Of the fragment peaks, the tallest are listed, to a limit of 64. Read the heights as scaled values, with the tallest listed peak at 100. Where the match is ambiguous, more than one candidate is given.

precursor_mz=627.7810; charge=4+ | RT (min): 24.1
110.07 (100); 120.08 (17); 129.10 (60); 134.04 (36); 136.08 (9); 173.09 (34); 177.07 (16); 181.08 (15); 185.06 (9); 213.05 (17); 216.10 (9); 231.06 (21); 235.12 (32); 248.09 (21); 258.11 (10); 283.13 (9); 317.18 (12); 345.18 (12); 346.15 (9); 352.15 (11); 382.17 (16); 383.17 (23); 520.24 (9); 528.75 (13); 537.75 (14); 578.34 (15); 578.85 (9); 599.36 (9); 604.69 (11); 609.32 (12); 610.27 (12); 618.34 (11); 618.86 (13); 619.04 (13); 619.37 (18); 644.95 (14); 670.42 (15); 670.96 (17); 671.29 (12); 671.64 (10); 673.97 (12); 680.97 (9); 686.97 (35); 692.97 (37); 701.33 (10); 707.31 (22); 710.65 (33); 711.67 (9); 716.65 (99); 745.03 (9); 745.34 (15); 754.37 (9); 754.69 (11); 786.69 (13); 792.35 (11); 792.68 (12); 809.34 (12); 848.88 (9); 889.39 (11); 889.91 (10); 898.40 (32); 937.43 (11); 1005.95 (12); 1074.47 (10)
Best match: HPESKDDKHGSYEDAVHSGALND
Confidence: very high, 99%
Other possibilities: n/a
PTMs: none
Elemental formula: C104H154N32O41
Precursor mass error: -0.0 ppm
Explained intensity: 44%
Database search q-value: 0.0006
Source protein: T-complex protein 1 subunit alpha (TCP1, P17987)
Precursor neutral mass: 2507.095 Da
Residues whose order the peaks leave open: H1-P2, E3-D7, G10-V16
Annotation:
134.04  y1
248.09  y2
235.12  b2
809.34  b7
937.43  b8
537.75  b9 2+
898.40  b16 2+
644.95  b17 3+
673.97  b18 3+
692.97  b19 3+
1074.47  b20 2+
716.65  b20 3+
792.35  b22 3+
231.06  y2-NH3
346.15  b3-H2O
528.75  b9-H2O 2+
889.39  b16-H2O 2+
216.10  int. SGA
110.07  Imm-H
136.08  Imm-Y

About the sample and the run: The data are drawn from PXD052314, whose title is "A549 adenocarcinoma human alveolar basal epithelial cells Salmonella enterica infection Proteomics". The study covers Escherichia coli and Homo sapiens. Sample conditions: strain: A549; material: cells. Protease: none. Mass spectrometer: Orbitrap Exploris 480. Fragmentation method: HCD.